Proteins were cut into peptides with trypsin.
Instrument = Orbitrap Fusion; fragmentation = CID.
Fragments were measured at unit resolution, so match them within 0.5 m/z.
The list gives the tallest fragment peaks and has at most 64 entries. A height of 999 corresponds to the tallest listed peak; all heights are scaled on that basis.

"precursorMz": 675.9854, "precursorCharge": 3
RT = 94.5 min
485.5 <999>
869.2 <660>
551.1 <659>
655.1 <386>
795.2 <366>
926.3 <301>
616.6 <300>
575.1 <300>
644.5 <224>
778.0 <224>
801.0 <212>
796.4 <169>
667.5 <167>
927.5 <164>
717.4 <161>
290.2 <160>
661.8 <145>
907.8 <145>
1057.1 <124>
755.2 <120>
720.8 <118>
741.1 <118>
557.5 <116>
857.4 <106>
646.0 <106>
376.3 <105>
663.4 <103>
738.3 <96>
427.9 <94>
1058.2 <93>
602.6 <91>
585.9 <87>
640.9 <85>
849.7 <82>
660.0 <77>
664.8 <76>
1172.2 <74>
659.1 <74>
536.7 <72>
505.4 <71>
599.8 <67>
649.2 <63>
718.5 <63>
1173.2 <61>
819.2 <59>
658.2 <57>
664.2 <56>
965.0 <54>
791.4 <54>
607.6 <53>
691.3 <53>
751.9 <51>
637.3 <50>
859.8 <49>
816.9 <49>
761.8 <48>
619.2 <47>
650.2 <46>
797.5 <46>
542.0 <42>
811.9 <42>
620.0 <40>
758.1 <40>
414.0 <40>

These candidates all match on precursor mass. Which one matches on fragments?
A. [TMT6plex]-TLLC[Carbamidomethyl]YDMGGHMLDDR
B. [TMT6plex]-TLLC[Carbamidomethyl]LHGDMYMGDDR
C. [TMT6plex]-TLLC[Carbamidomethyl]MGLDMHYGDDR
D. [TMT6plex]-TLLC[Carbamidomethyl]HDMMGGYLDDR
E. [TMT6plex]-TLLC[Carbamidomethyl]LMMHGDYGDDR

Candidate D, [TMT6plex]-TLLC[Carbamidomethyl]HDMMGGYLDDR.

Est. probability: 0.99
Fragment annotation: {"485.5": "b6 2+", "869.2": "b13 2+", "551.1": "b7 2+", "655.1": "y11 2+", "795.2": "y7", "926.3": "y8 or b14 2+", "616.6": "b8 2+", "796.4": "y7 isotope", "717.4": "b4", "290.2": "y2", "755.2": "b11 2+", "557.5": "b3", "663.4": "y5-H2O", "738.3": "y6", "427.9": "b5 2+", "1172.2": "y10", "718.5": "b4 isotope", "1173.2": "y10 isotope"}